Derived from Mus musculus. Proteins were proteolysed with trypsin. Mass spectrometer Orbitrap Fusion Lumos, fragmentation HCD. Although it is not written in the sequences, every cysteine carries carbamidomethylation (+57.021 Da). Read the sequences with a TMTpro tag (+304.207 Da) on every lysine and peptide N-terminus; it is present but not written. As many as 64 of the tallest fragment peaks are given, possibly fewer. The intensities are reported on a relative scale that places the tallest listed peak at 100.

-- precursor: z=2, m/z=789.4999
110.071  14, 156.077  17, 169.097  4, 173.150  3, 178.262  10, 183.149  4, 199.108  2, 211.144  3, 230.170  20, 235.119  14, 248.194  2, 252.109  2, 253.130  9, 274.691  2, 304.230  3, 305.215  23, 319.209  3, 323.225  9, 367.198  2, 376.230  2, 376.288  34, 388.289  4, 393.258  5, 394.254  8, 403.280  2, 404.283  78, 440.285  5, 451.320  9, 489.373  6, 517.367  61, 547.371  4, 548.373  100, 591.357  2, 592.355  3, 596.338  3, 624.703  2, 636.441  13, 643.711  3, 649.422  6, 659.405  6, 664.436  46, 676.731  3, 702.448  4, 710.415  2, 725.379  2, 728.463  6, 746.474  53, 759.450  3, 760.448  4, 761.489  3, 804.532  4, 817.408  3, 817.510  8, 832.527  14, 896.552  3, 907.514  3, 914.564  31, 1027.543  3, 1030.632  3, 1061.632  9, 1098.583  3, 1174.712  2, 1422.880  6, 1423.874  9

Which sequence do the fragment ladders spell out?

The precursor appears at m/z 789.4999 with charge 2+; its neutral mass is 1576.985 Da.

y series read C-terminus first; origin at water plus a proton (19.018):
y1 451.320: +432.302 = K(+304.21)
y2 548.373: +97.053 = P
y3 649.422: +101.049 = T
y4 746.474: +97.052 = P
y5 817.510: +71.036 = A
y6 914.564: +97.054 = P
y7 1061.632: +147.068 = F
y8 1174.712: +113.080 = L/I
The whole peptide (MH+) lies 403.28 above the last y ion, matching V with the terminal +304.21

The b series goes from the N-terminus, and its starting value is a proton (1.007):
b1 404.283: +403.276 = V with the terminal +304.21
b2 517.367: +113.084 = L/I
b3 664.436: +147.069 = F
b4 761.489: +97.053 = P
b5 832.527: +71.038 = A
b7 1030.632: +198.105 = possibly P + T
From the last b ion to the whole peptide (MH+, less water): 529.35 = possibly K(+304.21) + P

Peptide: VIFPAPTPK | calculated mass: 1576.984 Da. These steps cannot tell L from I.

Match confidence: high
Ion assignments: 169.10 is int(PA), 199.11 is int(PT), 305.22 is intact tag, 367.20 is int(PAPT), 376.29 is a1, 404.28 is b1, 451.32 is y1, 489.37 is a2, 517.37 is b2, 548.37 is y2, 636.44 is a3, 649.42 is y3, 664.44 is b3, 728.46 is y4-H2O, 746.47 is y4, 761.49 is b4, 804.53 is a5, 817.51 is y5, 832.53 is b5, 896.55 is y6-H2O, 914.56 is y6, 1030.63 is b7, 1061.63 is y7, 1174.71 is y8